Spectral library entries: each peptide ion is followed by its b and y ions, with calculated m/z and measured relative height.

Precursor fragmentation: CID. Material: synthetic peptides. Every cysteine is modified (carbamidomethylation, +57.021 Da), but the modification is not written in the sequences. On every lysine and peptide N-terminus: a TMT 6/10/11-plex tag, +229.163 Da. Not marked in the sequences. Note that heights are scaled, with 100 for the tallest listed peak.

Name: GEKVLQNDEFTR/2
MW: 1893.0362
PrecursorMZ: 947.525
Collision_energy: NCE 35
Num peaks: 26
416.234 5 b2
423.235 15 y3
552.278 73 y4
557.355 3 b6²⁺
614.377 3 b7²⁺
667.305 5 y5
671.890 23 b8²⁺
736.411 15 b9²⁺
739.912 28 y10²⁺
773.492 16 b3
781.348 7 y6
804.433 4 y11²⁺
809.946 13 b10²⁺
860.470 19 b11²⁺
872.561 18 b4
909.406 11 y7
985.645 13 b5
1022.490 16 y8
1113.703 13 b6
1121.559 10 y9
1227.746 8 b7
1342.773 100 b8
1471.816 15 b9
1478.816 8 y10
1618.884 5 b10
1719.932 13 b11

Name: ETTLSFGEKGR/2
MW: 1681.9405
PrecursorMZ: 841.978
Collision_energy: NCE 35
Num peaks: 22
359.213 33 b1
460.260 17 b2
505.285 4 y7²⁺
561.308 38 b3
589.398 100 y3
612.351 25 y9²⁺
662.875 62 y10²⁺
674.392 33 b4
718.441 8 y4
726.411 12 b9²⁺
754.922 33 b10²⁺
761.424 29 b5
775.462 42 y5
908.493 12 b6
922.531 29 y6
965.514 17 b7
1009.563 67 y7
1094.557 50 b8
1122.647 25 y8
1223.695 29 y9
1324.742 54 y10
1508.836 21 b10

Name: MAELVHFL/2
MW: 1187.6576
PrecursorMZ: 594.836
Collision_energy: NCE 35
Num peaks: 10
279.170 3 y2
416.229 11 y3
455.755 100 b6²⁺
515.298 9 y4
529.289 35 b7²⁺
561.290 5 b3
628.382 2 y5
674.374 11 b4
773.443 59 b5
910.502 7 b6

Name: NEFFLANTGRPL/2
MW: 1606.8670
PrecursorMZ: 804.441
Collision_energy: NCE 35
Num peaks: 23
229.155 2 y2
329.188 2 y6²⁺
344.213 9 b1
442.277 3 y4
473.256 22 b2
543.325 10 y5
620.324 18 b3
632.838 1 y11²⁺
657.368 11 y6
690.367 100 b10²⁺
728.405 21 y7
738.893 28 b11²⁺
767.393 30 b4
841.489 15 y8
880.477 27 b5
951.514 26 b6
988.557 23 y9
1065.557 13 b7
1135.626 34 y10
1166.604 4 b8
1223.626 5 b9
1264.668 12 y11
1379.727 2 b10

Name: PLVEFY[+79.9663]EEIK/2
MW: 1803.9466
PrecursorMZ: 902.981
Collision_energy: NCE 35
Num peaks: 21
327.223 2 b1
376.276 82 y1
440.307 94 b2
489.360 60 y2
539.375 100 b3
618.402 38 y3
633.796 2 y7²⁺
668.418 96 b4
683.331 3 y8²⁺
739.873 5 y9²⁺
747.445 27 y4
815.486 45 b5
990.475 31 y5
1058.516 23 b6
1137.543 88 y6
1187.559 40 b7
1266.586 4 y7
1316.601 62 b8
1365.654 55 y8
1429.685 65 b9
1478.738 11 y9

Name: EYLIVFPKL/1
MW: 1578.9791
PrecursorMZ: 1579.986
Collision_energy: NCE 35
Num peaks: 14
489.360 2 y2
522.276 15 b2
586.413 59 y3
635.360 46 b3
733.481 45 y4
748.444 56 b4
832.549 20 y5
847.513 100 b5
945.633 12 y6
994.581 89 b6
1058.718 4 y7
1091.634 3 b7
1221.781 17 y8
1448.892 42 b8